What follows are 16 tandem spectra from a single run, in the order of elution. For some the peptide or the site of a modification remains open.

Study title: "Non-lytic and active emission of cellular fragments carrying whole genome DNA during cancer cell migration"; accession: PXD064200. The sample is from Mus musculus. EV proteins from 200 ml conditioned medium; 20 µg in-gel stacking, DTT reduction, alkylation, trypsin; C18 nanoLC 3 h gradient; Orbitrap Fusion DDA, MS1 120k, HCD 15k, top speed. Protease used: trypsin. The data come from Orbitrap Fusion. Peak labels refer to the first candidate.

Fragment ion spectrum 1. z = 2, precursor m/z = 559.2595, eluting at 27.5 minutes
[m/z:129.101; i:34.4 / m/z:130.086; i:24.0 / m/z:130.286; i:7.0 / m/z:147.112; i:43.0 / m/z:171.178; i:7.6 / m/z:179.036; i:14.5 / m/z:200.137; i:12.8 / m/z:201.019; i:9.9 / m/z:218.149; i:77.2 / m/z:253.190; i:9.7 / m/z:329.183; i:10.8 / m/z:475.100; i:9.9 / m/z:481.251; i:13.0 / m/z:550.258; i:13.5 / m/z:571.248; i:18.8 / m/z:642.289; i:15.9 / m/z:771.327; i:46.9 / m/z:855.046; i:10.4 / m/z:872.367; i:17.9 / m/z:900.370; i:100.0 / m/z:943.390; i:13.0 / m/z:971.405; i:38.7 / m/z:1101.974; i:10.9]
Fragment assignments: {"y1 +K": 147.112, "y2 +A": 218.149, "b4": 571.248, "b5 +A": 642.289, "b6 +E": 771.327, "b7 +E": 900.370, "b8 +A": 971.405, "y1-H2O": 129.101, "y1-NH3": 130.086, "y2-H2O": 200.137, "y3-H2O": 329.183, "parent-H2O^2": 550.258}
Hits: {"[Formyl]-ERQEAEEAK": "favoured, 80%"}

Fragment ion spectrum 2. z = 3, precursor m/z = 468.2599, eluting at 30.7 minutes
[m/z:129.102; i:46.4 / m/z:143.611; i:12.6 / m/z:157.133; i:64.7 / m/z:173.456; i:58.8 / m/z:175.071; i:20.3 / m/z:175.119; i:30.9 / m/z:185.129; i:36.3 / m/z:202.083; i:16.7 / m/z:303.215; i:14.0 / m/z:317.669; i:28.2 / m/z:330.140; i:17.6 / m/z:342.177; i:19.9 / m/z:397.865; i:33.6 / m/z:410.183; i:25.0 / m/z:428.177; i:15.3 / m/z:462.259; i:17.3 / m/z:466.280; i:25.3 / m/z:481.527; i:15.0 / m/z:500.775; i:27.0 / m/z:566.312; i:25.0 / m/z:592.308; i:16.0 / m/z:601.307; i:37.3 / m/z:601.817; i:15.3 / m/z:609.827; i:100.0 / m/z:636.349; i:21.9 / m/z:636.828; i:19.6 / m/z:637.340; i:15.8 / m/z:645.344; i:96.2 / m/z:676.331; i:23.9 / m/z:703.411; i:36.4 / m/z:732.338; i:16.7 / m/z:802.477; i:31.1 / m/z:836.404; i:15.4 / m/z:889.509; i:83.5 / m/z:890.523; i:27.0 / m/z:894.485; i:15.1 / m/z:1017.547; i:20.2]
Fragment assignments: {"y1 +R": 175.119, "y2 +K": 303.215, "y5 +DVK[Carboxymethyl]": 703.411, "y6 +V": 802.477, "y7 +S": 889.509, "y9^2 +NQ": 566.312, "y10^2 +S": 609.827, "y11^2 +A": 645.344, "b2 +IA": 185.129, "y8-NH3^2": 500.775, "y10-NH3^2": 601.307, "y11-NH3^2": 636.828, "a2": 157.133, "parent-H2O^3": 462.259, "SN internal": 202.083, "SNQ internal": 330.140}
Hits: {"IASNQSVDVK[Carboxymethyl]KR": "favoured, 70%"}

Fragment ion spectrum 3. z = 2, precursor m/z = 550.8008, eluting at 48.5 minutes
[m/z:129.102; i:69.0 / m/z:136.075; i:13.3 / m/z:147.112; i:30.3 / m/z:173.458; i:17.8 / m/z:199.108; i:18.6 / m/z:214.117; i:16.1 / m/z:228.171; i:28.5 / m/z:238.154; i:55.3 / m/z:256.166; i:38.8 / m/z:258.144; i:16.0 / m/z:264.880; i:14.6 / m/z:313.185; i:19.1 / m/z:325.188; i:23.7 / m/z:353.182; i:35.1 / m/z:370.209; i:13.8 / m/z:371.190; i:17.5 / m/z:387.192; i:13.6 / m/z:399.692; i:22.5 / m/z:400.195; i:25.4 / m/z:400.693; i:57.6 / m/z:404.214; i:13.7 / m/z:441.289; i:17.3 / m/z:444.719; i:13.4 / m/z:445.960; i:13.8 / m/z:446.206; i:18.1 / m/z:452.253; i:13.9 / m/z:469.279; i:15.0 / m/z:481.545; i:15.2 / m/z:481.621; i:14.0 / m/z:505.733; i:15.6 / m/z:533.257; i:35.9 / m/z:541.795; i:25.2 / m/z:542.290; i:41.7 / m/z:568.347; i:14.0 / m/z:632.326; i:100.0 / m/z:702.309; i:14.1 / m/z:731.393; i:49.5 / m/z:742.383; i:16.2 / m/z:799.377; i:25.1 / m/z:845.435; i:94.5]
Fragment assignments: {"y1 +K": 147.112, "y3 +QE": 404.214, "y4 +E": 533.257, "y5 +V": 632.326, "y6 +V": 731.393, "y7 +N": 845.435, "b2 +K[Formyl]V": 256.166, "b3 +N": 370.209, "b4 +V": 469.279, "b5 +V": 568.347, "y2-H2O": 258.144, "b2-H2O": 238.154, "b3-NH3": 353.182, "b4-NH3": 452.253, "a1": 129.102, "a2": 228.171, "parent-H2O^2": 541.795, "parent-NH3^2": 542.290, "VN internal": 214.117, "VNV internal": 313.185}
Hits: {"K[Formyl]VNVVEQEK": "uncertain, 60%", "[Formyl]-KVNVVEQEK": "outside chance, 25%"}
The doubt is over which residue is modified.

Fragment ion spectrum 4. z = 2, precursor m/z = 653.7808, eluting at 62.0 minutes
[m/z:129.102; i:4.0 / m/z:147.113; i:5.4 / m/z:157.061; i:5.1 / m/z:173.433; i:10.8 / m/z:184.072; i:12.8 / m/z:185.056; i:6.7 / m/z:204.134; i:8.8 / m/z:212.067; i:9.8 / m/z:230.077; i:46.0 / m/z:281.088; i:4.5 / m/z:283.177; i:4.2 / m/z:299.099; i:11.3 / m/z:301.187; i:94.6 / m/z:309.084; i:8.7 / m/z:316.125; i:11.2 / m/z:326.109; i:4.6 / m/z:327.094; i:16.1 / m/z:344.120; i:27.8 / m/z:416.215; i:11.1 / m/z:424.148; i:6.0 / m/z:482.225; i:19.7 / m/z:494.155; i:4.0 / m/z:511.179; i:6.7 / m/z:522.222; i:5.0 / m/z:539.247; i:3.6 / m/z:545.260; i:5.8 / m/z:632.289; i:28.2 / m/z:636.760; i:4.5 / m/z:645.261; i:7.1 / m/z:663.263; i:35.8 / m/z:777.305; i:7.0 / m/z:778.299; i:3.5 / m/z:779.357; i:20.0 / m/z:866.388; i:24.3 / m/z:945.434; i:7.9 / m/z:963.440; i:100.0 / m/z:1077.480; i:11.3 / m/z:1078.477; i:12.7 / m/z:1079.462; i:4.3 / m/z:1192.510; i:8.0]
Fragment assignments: {"y1 +K": 147.113, "y2 +G": 204.134, "y3 +P": 301.187, "y4 +D": 416.215, "y5 +E": 545.260, "y6 +S": 632.289, "y7 +F": 779.357, "y8 +S": 866.388, "y9 +P": 963.440, "y9^2": 482.225, "y10 +N": 1077.480, "y10^2": 539.247, "y11 +N[Deamidated]": 1192.510, "b2 +NN[Deamidated]": 230.077, "b3 +N": 344.120, "y1-H2O": 129.102, "y3-H2O": 283.177, "y9-H2O": 945.434, "b2-H2O": 212.067, "b3-H2O": 326.109, "b3-NH3": 327.094, "b4-NH3": 424.148, "b5-NH3": 511.179, "a3": 316.125, "PSFSED internal": 663.263, "y10 M+1": 1078.477}
Hits: {"NN[Deamidated]NPSFSEDPGK": "probable, 90%", "N[Deamidated]NNPSFSEDPGK": "outside chance, 5%"}
The doubt is over which residue is modified.
Modifications: deamidation on N2; Calculated mass: 1305.5473 Da; Mass error: -0.2 ppm

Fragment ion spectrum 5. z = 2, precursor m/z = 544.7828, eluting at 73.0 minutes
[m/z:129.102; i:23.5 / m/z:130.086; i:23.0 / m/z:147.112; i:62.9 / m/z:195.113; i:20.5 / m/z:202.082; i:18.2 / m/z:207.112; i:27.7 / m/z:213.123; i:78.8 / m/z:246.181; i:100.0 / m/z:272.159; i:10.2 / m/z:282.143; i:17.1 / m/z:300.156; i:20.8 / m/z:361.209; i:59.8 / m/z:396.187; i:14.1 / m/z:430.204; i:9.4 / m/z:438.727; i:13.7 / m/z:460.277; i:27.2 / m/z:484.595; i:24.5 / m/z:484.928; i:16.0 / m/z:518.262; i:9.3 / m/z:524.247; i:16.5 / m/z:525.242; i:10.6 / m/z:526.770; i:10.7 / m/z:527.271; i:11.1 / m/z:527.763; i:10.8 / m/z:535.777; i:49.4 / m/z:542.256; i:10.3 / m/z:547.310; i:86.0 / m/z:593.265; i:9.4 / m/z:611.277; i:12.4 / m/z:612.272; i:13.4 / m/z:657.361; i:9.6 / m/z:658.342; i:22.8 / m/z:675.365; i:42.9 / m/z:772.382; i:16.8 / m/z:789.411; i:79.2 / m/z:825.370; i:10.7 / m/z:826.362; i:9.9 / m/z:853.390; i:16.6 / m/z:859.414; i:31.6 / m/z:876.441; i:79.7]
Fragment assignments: {"y1 +K": 147.112, "y2 +V": 246.181, "y3 +D": 361.209, "y4 +V": 460.277, "y5 +S": 547.310, "y6 +Q": 675.365, "y7 +N": 789.411, "y8 +S": 876.441, "y8^2": 438.727, "b2 +[Formyl]-IA": 213.123, "b3 +S": 300.156, "b5 +NQ": 542.256, "y1-H2O": 129.102, "y1-NH3": 130.086, "y6-H2O": 657.361, "y6-NH3": 658.342, "y7-NH3": 772.382, "y8-NH3": 859.414, "b2-H2O": 195.113, "b3-H2O": 282.143, "b4-H2O": 396.187, "b5-H2O": 524.247, "b6-H2O": 611.277, "b8-H2O": 825.370, "b8-NH3": 826.362, "a3": 272.159, "parent-H2O^2": 535.777, "SN internal": 202.082}
Hits: {"[Formyl]-IASNQSVDVK": "probable, 90%"}
Modifications: formylation on the N-terminus; Calculated mass: 1087.5510 Da; Mass error: +0.1 ppm

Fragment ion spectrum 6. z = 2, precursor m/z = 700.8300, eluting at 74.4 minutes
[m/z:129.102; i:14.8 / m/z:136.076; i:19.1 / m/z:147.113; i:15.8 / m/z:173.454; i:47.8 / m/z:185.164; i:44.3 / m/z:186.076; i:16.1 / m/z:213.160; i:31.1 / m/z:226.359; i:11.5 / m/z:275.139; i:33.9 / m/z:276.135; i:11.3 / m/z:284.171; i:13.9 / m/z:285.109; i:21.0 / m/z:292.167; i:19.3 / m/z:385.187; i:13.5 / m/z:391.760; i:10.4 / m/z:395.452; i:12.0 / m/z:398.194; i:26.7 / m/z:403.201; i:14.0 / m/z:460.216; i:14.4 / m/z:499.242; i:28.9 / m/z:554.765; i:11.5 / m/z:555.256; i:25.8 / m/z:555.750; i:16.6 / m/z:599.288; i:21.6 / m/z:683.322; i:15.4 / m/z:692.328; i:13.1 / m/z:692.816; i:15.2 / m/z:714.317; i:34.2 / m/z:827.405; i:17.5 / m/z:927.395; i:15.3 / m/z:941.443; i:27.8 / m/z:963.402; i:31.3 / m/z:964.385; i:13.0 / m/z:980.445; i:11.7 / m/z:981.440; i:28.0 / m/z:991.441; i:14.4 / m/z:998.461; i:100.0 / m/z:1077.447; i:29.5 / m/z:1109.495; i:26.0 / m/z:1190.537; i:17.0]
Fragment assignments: {"y1 +K": 147.113, "y2 +H": 284.171, "y5 +NNS": 599.288, "y6 +D": 714.317, "y7 +L": 827.405, "y8 +N": 941.443, "y9 +G": 998.461, "b2 +[Formyl]-VF": 275.139, "b3 +Q": 403.201, "b4 +G": 460.216, "y1-H2O": 129.102, "y9-H2O": 980.445, "y9-NH3": 981.440, "y10-NH3": 1109.495, "y10-H2O^2": 554.765, "y10-NH3^2": 555.256, "b3-H2O": 385.187, "FQ internal": 276.135}
Hits: {"[Formyl]-VFQGNLDNNSHK": "probable, 90%"}
Modifications: formylation on the N-terminus; Calculated mass: 1399.6480 Da; Mass error: -1.9 ppm

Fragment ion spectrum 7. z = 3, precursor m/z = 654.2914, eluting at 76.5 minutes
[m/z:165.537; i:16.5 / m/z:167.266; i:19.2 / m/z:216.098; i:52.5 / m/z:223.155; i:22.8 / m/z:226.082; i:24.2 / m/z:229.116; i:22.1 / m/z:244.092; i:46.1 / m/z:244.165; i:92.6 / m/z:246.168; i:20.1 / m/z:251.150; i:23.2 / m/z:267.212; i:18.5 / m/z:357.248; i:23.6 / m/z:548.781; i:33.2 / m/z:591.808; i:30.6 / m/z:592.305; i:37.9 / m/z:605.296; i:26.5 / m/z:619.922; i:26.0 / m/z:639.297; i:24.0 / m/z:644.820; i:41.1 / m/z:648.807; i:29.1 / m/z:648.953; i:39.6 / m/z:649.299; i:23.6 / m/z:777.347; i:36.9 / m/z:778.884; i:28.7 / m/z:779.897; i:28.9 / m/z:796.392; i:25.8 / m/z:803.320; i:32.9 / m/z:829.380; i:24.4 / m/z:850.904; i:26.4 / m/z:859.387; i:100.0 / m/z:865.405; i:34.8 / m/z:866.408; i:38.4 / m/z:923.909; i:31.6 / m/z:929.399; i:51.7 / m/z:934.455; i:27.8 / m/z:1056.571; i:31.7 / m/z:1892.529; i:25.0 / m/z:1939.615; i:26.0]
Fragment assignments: {"y2 +PK": 244.165, "y3 +L": 357.248, "y10^2": 605.296, "y11^2 +S": 648.807, "y13^2 +FL": 778.884, "y14^2 +C[Carboxymethyl]": 859.387, "y15^2 +E": 923.909, "b2 +NE": 244.092, "b2-H2O": 226.082, "a2": 216.098}
Hits: {"NEC[Carboxymethyl]FLSHK[Carboxymethyl]DDSPDLPK": "outside chance, 25%"}

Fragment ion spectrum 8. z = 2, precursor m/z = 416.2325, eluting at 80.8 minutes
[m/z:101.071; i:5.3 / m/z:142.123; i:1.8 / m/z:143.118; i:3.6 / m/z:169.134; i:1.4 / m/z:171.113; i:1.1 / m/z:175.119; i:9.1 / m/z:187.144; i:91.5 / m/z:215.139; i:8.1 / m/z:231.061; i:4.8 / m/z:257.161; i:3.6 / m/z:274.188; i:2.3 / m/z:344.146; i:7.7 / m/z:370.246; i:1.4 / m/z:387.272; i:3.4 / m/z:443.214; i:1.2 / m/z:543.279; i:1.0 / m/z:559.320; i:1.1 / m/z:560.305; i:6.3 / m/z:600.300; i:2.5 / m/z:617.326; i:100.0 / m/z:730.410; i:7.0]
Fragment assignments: {"y1 +R": 175.119, "y2 +V": 274.188, "y3 +L": 387.272, "b2 +DD": 231.061, "y2-NH3": 257.161, "y3-NH3": 370.246}
Hits: {"DDTLLVR": "favoured, 65%", "[Formyl]-DSLTLVR": "outside chance, 5%", "TLEEAIR": "outside chance, 5%"}
More than one peptide fits the precursor and some of the fragments.

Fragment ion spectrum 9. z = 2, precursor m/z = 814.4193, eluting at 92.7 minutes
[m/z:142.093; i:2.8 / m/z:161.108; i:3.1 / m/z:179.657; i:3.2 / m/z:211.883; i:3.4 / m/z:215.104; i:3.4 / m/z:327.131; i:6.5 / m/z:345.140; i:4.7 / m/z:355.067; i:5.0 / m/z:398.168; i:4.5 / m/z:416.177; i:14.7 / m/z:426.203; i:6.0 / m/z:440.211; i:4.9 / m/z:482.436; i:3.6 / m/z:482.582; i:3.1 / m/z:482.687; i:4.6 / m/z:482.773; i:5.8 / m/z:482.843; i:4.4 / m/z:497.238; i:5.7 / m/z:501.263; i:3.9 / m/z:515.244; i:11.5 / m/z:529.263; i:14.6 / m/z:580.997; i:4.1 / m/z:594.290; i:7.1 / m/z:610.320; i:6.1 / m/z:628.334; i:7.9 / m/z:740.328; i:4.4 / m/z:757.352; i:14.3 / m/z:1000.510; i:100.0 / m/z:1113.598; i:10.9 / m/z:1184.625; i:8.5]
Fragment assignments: {"y9": 1000.510, "y10 +L": 1113.598, "y11 +A": 1184.625, "b2 +VD": 215.104, "b6": 515.244, "b7 +L": 628.334, "b5-H2O": 426.203, "b6-H2O": 497.238, "b7-H2O": 610.320, "DASA internal": 345.140, "PPDGNL internal": 594.290}
Hits: {"VDASAALPPDGNLYPK": "probable, 90%"}
Modifications: none; Calculated mass: 1626.8253 Da; Mass error: -0.8 ppm

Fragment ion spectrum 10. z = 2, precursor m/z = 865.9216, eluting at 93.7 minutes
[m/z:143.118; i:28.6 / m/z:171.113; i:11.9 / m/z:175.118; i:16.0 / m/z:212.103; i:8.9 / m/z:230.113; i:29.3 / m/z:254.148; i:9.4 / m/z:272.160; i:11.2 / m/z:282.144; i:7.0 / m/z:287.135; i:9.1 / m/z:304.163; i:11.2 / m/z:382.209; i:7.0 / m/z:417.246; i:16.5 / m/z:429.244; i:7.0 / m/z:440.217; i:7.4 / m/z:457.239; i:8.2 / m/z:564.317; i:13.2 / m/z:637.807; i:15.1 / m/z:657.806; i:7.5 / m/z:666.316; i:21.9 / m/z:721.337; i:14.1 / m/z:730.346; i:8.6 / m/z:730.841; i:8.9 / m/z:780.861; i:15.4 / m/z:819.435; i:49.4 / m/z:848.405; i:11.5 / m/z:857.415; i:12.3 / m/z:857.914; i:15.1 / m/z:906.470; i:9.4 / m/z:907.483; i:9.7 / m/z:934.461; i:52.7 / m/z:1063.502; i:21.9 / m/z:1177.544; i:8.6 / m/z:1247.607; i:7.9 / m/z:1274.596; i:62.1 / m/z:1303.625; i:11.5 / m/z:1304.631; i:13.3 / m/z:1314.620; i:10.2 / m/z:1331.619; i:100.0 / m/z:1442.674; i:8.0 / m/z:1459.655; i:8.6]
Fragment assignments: {"y1 +R": 175.118, "y2 +E": 304.163, "y3 +L": 417.246, "y4 +F": 564.317, "y7 +PSA": 819.435, "y8 +S[Formyl]": 934.461, "y9 +E": 1063.502, "y10 +N": 1177.544, "y11 +P": 1274.596, "y11^2": 637.807, "y12 +G": 1331.619, "y12^2": 666.316, "y13 +Q": 1459.655, "y13^2": 730.346, "y14^2 +T": 780.861, "b2 +GI": 171.113, "b3 +T": 272.160, "b5 +QG": 457.239, "y2-NH3": 287.135, "y12-NH3^2": 657.806, "y13-NH3": 1442.674, "y13-H2O^2": 721.337, "b3-H2O": 254.148, "b4-H2O": 382.209, "b5-NH3": 440.217, "a2": 143.118, "a5": 429.244, "parent-NH3^2": 857.415, "PN internal": 212.103, "TQ internal": 230.113, "parent-NH3^2 M+1": 857.914}
Hits: {"GITQGPNES[Formyl]PSAFLER": "probable, 90%"}
Modifications: formylation on S9; Calculated mass: 1729.8271 Da; Mass error: +0.9 ppm

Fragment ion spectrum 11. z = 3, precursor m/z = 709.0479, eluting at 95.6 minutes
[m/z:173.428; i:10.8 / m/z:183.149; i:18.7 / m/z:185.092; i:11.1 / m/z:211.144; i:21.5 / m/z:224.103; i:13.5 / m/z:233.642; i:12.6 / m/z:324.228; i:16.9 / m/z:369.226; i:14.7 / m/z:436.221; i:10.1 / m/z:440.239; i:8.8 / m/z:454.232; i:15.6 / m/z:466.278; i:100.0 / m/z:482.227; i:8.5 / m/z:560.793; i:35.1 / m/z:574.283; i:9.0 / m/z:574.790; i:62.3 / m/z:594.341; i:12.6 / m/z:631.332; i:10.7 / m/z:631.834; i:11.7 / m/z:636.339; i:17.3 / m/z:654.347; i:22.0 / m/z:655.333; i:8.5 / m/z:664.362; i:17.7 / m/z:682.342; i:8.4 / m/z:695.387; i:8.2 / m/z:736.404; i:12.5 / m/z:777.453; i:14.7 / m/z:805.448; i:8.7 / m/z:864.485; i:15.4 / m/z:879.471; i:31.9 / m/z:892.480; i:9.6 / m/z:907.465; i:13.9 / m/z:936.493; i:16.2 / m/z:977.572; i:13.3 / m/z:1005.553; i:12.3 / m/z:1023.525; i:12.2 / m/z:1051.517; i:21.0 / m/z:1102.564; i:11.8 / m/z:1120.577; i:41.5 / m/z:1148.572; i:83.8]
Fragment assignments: {"y3 +PPR": 369.226, "y4 +P": 466.278, "y4^2": 233.642, "y5 +Q": 594.341, "y6 +T": 695.387, "y8 +PS": 879.471, "y8^2": 440.239, "y9 +G": 936.493, "y10 +S[Formyl]": 1051.517, "y11 +P": 1148.572, "y11^2": 574.790, "y12^2 +L": 631.332, "y14^2 +PI": 736.404, "b7": 654.347, "b9 +PI": 864.485, "b10 +L": 977.572, "b7-H2O": 636.339, "PI-CO internal": 183.149, "SP internal": 185.092, "PI internal": 211.144, "PIL internal": 324.228, "PSPTA internal": 454.232, "y12^2 M+1": 631.834}
Hits: {"LSPSPTAPILPS[Formyl]GPSTQPPPR": "favoured, 80%"}

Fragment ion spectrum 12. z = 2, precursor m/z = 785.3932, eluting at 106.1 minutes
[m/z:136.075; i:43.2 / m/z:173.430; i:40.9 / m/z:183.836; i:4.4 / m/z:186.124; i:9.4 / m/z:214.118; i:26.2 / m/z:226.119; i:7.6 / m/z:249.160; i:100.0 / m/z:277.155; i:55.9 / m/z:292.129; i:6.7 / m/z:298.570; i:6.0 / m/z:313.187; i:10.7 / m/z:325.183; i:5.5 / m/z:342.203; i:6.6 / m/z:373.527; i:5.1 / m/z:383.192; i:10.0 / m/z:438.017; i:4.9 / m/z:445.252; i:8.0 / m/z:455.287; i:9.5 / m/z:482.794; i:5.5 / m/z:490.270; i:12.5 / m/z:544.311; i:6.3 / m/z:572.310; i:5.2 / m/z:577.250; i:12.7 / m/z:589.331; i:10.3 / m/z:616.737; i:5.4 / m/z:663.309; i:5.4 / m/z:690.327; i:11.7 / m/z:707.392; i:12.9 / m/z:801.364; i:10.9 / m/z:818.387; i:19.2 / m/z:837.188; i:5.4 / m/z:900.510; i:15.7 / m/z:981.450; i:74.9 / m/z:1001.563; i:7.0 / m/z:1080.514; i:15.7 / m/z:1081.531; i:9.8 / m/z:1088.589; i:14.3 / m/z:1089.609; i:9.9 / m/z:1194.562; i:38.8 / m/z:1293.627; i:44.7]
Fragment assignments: {"y5": 577.250, "y6 +I": 690.327, "y7 +Q": 818.387, "y8 +Y": 981.450, "y9 +V": 1080.514, "y10 +N": 1194.562, "y11 +V": 1293.627, "b2 +YI": 277.155, "b4 +VN": 490.270, "b5 +V": 589.331, "y2-H2O": 186.124, "y7-NH3": 801.364, "b5-NH3": 572.310, "a2": 249.160, "VN internal": 214.118, "YQ internal": 292.129, "VNV internal": 313.187, "immonium Y": 136.075}
Hits: {"YIVNVYQIS[Formyl]EEGK": "probable, 85%"}
Modifications: formylation on S9; Calculated mass: 1568.7722 Da; Mass error: -0.2 ppm

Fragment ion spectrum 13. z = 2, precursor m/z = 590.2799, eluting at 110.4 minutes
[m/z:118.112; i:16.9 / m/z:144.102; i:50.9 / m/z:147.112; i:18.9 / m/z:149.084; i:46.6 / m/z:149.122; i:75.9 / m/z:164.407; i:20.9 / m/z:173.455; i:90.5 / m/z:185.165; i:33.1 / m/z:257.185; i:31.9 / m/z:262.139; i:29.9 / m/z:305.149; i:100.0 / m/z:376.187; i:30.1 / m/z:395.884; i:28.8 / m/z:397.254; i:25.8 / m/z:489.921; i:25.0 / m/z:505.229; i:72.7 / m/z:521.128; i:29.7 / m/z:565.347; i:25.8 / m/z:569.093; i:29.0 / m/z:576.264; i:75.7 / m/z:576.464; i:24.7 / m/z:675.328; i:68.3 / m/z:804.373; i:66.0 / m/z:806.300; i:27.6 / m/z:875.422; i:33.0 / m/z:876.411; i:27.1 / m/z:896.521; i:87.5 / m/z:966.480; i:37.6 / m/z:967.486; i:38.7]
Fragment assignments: {"y1 +K": 147.112, "y2 +D": 262.139, "y6": 576.264, "y8 +EV": 804.373, "y9 +A": 875.422, "b2 +[Formyl]-YL": 305.149, "b3 +A": 376.187, "b4 +E": 505.229, "b6 +VA": 675.328}
Hits: {"[Formyl]-YLAEVAAGDDK": "probable, 85%"}
Modifications: formylation on the N-terminus; Calculated mass: 1178.5455 Da; Mass error: -0.2 ppm

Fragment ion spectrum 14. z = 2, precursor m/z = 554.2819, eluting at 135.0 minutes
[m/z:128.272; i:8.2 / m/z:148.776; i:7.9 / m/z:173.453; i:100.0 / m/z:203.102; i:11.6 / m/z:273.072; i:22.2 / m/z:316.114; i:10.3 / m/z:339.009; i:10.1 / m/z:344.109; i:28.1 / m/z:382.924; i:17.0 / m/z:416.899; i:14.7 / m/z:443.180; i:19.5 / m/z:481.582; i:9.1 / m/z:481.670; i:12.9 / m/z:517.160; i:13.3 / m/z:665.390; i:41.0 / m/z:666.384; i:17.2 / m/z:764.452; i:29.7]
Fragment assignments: {"y5": 665.390, "y6 +V": 764.452, "b2 +[Formyl]-ED": 273.072, "b3 +A": 344.109, "b4 +V": 443.180, "a3": 316.114}
Hits: {"[Formyl]-EDAVLEYLK": "uncertain, 40%"}

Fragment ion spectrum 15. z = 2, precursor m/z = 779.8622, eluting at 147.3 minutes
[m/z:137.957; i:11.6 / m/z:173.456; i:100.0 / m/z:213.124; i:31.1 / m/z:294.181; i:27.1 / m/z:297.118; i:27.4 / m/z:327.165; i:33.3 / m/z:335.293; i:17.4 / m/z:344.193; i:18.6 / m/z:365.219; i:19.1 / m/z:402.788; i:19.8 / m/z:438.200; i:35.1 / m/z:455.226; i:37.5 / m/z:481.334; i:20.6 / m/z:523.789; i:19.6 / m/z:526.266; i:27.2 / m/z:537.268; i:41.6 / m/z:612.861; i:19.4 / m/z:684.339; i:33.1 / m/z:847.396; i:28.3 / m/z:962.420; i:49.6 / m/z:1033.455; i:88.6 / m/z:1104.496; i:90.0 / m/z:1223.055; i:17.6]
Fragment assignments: {"y2 +FK": 294.181, "y3 +A": 365.219, "y5 +GD": 537.268, "y6 +F": 684.339, "y7 +Y": 847.396, "y8 +D": 962.420, "y9 +A": 1033.455, "y10 +A": 1104.496, "b2 +[Formyl]-LA": 213.124, "b3 +N": 327.165, "b4 +Q": 455.226, "b5 +A": 526.266, "b4-NH3": 438.200}
Hits: {"[Formyl]-LANQAADYFGDAFK": "probable, 90%"}
Modifications: formylation on the N-terminus; Calculated mass: 1557.7100 Da; Mass error: -0.1 ppm

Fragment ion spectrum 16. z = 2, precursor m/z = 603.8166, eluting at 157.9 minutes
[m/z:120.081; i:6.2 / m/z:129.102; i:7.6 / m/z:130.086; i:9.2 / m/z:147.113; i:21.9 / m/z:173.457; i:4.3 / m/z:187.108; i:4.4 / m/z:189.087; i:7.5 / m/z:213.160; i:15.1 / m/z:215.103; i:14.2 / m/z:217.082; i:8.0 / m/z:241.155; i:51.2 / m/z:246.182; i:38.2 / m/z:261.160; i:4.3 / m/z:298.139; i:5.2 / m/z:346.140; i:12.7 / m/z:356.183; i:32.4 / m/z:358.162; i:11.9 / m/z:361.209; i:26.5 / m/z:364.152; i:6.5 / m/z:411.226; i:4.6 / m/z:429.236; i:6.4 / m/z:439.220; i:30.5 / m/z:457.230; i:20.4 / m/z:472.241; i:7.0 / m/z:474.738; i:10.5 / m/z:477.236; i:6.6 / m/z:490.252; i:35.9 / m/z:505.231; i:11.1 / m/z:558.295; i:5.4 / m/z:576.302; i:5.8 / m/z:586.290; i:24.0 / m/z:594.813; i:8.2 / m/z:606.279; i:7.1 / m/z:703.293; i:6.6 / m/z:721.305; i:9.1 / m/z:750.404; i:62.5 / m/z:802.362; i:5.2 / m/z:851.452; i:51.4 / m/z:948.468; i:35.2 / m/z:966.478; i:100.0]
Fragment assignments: {"y1 +K": 147.113, "y2 +V": 246.182, "y3 +D": 361.209, "y4 +E": 490.252, "y6 +FL": 750.404, "y7 +T": 851.452, "y8 +D": 966.478, "b2 +[Formyl]-LV": 241.155, "b3 +D": 356.183, "b4 +T": 457.230, "y1-H2O": 129.102, "y1-NH3": 130.086, "y4-H2O": 472.241, "y8-H2O": 948.468, "y8-H2O^2": 474.738, "b4-H2O": 439.220, "b5-H2O": 586.290, "a2": 213.160, "a4": 429.236, "parent-H2O^2": 594.813, "VD-CO internal": 187.108, "DT-CO internal": 189.087, "VD internal": 215.103, "DT internal": 217.082, "FL internal": 261.160, "DTF-H2O internal": 346.140, "LED internal": 358.162, "DTF internal": 364.152, "DTFL internal": 477.236, "FLED internal": 505.231, "immonium F": 120.081}
Hits: {"[Formyl]-LVDTFLEDVK": "probable, 90%"}
Modifications: formylation on the N-terminus; Calculated mass: 1205.6180 Da; Mass error: +0.6 ppm